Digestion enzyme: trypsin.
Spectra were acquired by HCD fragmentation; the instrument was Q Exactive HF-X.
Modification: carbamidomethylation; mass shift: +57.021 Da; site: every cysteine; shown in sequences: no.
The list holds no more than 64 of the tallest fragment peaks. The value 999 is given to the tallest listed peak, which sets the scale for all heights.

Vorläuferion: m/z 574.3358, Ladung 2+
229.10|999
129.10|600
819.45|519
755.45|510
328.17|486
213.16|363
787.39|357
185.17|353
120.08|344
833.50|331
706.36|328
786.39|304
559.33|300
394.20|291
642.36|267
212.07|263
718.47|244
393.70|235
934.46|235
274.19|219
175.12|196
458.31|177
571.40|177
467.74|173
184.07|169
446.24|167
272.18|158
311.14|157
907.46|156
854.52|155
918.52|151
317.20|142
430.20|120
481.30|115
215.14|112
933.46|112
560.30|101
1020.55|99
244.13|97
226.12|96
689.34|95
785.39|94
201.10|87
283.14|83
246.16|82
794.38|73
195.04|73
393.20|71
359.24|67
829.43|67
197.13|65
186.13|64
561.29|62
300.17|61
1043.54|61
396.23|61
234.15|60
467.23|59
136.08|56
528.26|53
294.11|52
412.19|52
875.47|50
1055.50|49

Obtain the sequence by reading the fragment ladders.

Precursor: m/z 574.3358; charge: 2+; neutral mass: 1146.657 Da.

y series, C-terminal end first, starting from the mass of water plus a proton (19.018):
y1 175.12: +156.10 = R
y2 246.16: +71.04 = A
y3 359.24: +113.08 = L/I
y4 458.31: +99.07 = V
y5 571.40: +113.09 = L/I
y6 718.47: +147.07 = F
y7 833.50: +115.03 = D
End of the y ladder to MH+: 314.16 = a gap that fits K + W (order open)

Putting the steps together: {314.16}DFLVLAR. This is not a full sequence. L stands for leucine or isoleucine, which have the same mass.

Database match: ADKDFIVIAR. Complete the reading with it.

ADK accounts for the 314.16 gap (calc. 314.159).
Calculated mass 1146.640 Da; observed 1146.657 Da.

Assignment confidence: 99%
Peak annotations: [(120.08, "imm(F)"), (175.12, "y(1)+"), (246.16, "y(2)+"), (359.24, "y(3)+"), (412.19, "b(4)-H2O+"), (430.20, "b(4)+"), (458.31, "y(4)+"), (481.30, "y(8)++"), (571.40, "y(5)+"), (718.47, "y(6)+"), (833.50, "y(7)+")]